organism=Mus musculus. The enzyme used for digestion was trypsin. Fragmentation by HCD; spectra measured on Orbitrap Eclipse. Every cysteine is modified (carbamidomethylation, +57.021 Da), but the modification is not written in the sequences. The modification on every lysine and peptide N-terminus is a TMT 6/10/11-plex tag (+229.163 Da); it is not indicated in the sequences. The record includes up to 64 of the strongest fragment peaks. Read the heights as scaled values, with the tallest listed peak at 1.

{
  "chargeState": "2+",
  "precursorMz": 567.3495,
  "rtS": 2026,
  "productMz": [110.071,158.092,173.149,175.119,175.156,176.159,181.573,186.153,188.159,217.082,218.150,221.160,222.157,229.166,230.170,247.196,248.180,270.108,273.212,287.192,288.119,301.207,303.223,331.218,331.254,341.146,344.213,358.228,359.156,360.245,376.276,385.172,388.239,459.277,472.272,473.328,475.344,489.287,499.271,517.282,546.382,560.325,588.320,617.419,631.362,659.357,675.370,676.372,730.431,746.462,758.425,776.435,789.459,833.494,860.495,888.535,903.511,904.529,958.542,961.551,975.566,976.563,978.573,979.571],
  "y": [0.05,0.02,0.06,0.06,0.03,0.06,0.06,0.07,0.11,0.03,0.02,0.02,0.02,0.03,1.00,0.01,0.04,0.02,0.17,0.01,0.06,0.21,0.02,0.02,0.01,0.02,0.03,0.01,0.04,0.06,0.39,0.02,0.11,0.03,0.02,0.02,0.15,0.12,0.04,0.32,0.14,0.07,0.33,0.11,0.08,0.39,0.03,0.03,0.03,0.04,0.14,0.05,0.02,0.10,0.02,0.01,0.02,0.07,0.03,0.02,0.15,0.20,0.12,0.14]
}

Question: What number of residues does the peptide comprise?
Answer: It contains 7 residues.

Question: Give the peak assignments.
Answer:
ion	m/z
y1 +K	376.276
y2 +V	475.344
y3 +A	546.382
y4 +A	617.419
y5 +E	746.462
y6 +S	833.494
b1 +A	301.207
b2 +S	388.239
b3 +E	517.282
b4 +A	588.320
b5 +A	659.357
b6 +V	758.425
b3-H2O	499.271
a1	273.212
a2	360.245
a3	489.287
a4	560.325
a5	631.362
a6	730.431
int SE	217.082
int SEA-H2O	270.108
int SEA	288.119
int SEAA	359.156
cleaved tag	230.170

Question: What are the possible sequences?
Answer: ASEAAVK (0.99)

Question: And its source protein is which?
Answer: AP2-associated protein kinase 1 (Aak1, Q3UHJ0), residues 339 to 345 (other genes whose proteins hold it: 1).